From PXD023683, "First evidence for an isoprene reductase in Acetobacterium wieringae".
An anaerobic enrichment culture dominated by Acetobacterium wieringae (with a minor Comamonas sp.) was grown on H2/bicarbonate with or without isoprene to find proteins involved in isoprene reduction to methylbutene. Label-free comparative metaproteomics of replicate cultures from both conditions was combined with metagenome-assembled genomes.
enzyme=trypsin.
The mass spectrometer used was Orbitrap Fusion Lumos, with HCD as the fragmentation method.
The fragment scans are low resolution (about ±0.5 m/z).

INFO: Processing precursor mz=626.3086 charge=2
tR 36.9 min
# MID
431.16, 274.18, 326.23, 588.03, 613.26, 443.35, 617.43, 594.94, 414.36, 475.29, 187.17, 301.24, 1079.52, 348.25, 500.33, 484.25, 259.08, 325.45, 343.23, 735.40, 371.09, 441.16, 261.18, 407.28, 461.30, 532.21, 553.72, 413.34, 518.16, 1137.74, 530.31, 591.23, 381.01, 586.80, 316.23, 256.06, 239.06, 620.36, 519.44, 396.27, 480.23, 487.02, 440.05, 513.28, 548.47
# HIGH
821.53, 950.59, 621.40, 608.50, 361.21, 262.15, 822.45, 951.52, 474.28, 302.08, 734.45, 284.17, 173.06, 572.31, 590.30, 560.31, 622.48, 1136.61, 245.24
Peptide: N(deam)GEESLFLVDK
Probability correct: 0.98
Next best: none in contention
Error: -0.3 ppm | Matched intensity: 56% | Backbone bonds with an ion: 9 of 10
Annotated peaks:
173.06: b(2)
262.15: y(2)
274.18: a(3)
284.17: b(3)-H2O
302.08: b(3)
343.23: y(3)-H2O
361.21: y(3)
431.16: b(4)
474.28: y(4)
475.29: y(4) iso1
518.16: b(5)
613.26: b(6)-H2O
617.43: precursor-H2O++
621.40: y(5)
622.48: y(5) iso1
734.45: y(6)
735.40: y(6) iso1
821.53: y(7)
822.45: y(7) iso1
950.59: y(8)
951.52: y(8) iso1
1079.52: y(9)
1136.61: y(10)
1137.74: y(10) iso1